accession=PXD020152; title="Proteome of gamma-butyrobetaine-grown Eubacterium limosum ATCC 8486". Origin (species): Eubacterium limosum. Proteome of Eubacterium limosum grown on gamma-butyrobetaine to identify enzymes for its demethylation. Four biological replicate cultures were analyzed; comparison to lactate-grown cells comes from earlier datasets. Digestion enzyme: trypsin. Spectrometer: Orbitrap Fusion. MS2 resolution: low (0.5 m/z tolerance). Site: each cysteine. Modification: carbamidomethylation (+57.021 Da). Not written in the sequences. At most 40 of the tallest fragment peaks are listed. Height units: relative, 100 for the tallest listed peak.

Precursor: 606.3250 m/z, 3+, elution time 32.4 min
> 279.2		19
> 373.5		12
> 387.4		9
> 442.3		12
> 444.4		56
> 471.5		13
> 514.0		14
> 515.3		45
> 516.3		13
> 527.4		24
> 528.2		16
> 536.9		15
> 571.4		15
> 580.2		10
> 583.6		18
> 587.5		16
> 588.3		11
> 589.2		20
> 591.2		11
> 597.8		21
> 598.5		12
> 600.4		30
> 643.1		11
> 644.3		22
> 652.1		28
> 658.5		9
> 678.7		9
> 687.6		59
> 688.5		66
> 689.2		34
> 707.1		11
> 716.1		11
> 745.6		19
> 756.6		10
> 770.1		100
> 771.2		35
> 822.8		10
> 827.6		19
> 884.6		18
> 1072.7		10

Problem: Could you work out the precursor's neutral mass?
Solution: Neutral mass: 1815.953 Da; formula: (m/z − 1.00728) × 3.

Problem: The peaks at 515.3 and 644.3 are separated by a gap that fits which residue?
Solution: Here the gap is 129.0, a match for glutamate (E) with its residue mass of 129.0.

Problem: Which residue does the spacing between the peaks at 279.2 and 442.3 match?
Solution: A gap of 163.1 fits tyrosine (Y), residue mass 163.1.

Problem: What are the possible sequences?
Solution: YDYPLHLGITEAGVLR - confident, 99%

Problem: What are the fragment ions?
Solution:
- b2, 279.2
- y7 2+, 373.5
- y3, 387.4
- b3, 442.3
- y4, 444.4
- b8-H2O 2+, 471.5
- y14 3+, 514.0
- y5, 515.3
- y5 iso1, 516.3
- b9 2+, 536.9
- y11 2+, 583.6
- b10 2+, 587.5
- parent-H2O 3+, 600.4
- b11-H2O 2+, 643.1
- y6, 644.3
- b11 2+ or b5, 652.1
- b12 2+, 687.6
- y13 2+, 688.5
- b13-H2O 2+, 707.1
- b13 2+, 716.1
- y7, 745.6
- b14-H2O 2+, 756.6
- y14 2+, 770.1
- y15 2+, 827.6
- b9, 1072.7